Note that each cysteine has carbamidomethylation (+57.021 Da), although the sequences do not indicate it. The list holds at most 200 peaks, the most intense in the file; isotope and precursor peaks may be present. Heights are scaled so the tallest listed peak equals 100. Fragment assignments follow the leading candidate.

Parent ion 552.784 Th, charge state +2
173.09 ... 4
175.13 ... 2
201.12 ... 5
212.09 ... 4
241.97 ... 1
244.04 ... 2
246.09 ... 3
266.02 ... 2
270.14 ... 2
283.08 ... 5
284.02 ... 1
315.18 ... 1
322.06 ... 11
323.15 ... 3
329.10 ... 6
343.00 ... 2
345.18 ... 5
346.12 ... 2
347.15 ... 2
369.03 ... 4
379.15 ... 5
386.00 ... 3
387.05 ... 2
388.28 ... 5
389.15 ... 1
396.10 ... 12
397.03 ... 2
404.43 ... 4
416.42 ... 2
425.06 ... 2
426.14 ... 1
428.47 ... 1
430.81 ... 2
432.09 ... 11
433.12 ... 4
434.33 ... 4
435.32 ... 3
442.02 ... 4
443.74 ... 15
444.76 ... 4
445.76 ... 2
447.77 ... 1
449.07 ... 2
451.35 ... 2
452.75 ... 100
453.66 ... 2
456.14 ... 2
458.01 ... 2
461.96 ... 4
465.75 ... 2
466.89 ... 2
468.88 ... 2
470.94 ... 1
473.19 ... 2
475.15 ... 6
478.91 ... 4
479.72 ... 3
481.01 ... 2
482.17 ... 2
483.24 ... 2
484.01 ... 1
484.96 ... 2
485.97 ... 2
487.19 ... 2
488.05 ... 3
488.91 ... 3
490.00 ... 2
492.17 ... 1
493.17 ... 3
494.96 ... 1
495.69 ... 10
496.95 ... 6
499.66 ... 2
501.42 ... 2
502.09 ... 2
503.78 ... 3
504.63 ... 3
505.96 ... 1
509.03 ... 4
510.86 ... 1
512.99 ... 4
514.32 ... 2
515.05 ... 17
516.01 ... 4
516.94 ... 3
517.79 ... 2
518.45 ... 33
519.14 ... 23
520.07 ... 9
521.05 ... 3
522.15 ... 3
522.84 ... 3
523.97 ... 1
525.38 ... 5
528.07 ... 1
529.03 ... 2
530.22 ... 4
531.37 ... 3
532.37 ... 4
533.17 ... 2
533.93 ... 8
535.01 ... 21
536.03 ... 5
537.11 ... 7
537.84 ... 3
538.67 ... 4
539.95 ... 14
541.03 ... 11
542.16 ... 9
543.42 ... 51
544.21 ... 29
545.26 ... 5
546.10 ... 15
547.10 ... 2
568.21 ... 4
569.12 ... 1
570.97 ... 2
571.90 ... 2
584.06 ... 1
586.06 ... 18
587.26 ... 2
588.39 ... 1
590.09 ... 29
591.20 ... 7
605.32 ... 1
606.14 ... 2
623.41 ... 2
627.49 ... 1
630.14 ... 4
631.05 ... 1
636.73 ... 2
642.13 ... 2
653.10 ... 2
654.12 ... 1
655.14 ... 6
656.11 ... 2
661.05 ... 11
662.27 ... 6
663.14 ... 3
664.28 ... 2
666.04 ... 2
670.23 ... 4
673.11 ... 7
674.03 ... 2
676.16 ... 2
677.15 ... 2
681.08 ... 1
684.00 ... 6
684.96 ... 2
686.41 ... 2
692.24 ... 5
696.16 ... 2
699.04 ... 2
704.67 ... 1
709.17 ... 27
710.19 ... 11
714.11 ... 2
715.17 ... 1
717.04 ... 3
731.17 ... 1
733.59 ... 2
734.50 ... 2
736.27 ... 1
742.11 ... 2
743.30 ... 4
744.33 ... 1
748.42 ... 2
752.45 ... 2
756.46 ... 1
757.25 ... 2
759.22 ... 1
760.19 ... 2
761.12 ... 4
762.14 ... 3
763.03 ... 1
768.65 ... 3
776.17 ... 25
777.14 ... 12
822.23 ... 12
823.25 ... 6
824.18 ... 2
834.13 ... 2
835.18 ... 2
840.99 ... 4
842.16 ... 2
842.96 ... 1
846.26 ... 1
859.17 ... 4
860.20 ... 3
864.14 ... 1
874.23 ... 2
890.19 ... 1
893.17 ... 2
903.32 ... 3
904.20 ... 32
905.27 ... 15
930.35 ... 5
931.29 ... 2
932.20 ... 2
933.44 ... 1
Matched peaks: y7-18^2+ (322.06) | y4 (432.09) | y4 13C (433.12) | y9^2+ (452.75) | y5-17 (502.09) | b5 (515.05) | b5 13C (516.01) | y5 (519.14) | y5 13C (520.07) | prec-18^2+ (543.42) | b6 (586.06) | y6 (590.09) | y6 13C (591.20) | b7-18 (655.14) | y7 (661.05) | b7 (673.11) | b7 13C (674.03) | b8 (760.19) | y8 (776.17) | y8 13C (777.14) | b9 (859.17) | y9 (904.20) | y9 13C (905.27) | b10 (930.35) | b10 13C (931.29)
Candidate: SLQDAASSVAR 99%
Mods: none; Explained intensity: 39%; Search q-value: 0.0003; Observed mass: 1103.553 Da; Order taken from the database: S1-L2

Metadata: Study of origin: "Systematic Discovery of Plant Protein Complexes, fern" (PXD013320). The sample material stems from Ceratopteris richardii. Sample details: run type: fraction series; material: frond extract; extract: native extract, size exclusion chromatography. Digestion was done with trypsin. Measurements were performed with Orbitrap Fusion as the instrument. MS2 resolution: low (0.5 m/z tolerance).